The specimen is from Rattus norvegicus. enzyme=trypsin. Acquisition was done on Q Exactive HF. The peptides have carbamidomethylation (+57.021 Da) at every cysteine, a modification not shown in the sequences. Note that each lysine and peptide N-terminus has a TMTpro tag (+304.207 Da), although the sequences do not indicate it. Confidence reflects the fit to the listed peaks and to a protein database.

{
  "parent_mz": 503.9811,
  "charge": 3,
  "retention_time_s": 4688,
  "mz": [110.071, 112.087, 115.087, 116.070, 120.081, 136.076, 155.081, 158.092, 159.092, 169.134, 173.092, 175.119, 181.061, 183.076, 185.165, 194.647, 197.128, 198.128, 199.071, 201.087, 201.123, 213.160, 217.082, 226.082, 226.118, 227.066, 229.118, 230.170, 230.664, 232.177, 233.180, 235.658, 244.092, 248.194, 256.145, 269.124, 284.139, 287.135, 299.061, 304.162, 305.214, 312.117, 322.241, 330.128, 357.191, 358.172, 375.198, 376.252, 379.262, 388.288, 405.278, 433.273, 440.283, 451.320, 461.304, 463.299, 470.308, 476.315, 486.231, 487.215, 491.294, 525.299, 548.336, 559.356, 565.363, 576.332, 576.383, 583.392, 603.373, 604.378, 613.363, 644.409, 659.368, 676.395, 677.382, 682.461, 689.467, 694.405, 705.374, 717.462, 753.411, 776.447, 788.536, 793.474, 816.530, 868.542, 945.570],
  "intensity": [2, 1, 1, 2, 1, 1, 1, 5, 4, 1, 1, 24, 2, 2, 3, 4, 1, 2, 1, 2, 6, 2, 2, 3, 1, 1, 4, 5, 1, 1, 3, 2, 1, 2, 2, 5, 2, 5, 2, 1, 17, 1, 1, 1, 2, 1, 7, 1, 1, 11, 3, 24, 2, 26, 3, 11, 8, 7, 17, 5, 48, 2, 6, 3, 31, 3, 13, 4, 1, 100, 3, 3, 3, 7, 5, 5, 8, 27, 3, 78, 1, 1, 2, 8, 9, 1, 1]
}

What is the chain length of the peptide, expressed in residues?
7 residues long.

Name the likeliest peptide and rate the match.
WLLVENK - firm

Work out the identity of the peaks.
451.32 = y1; 565.36 = y2; 694.41 = y3; 793.47 = y4; 491.29 = b1; 604.38 = b2; 717.46 = b3; 816.53 = b4; 945.57 = b5; 548.34 = y2-NH3; 676.40 = y3-H2O; 677.38 = y3-NH3; 776.45 = y4-NH3; 463.30 = a1; 576.38 = a2; 689.47 = a3; 788.54 = a4; 185.17 = int(LV-CO); 201.12 = int(VE-CO); 213.16 = int(LV); 226.08 = int(EN-H2O); 229.12 = int(VE); 244.09 = int(EN); 159.09 = imm W; 305.21 = whole tag

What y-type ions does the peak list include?
y1, y2, y3 and y4.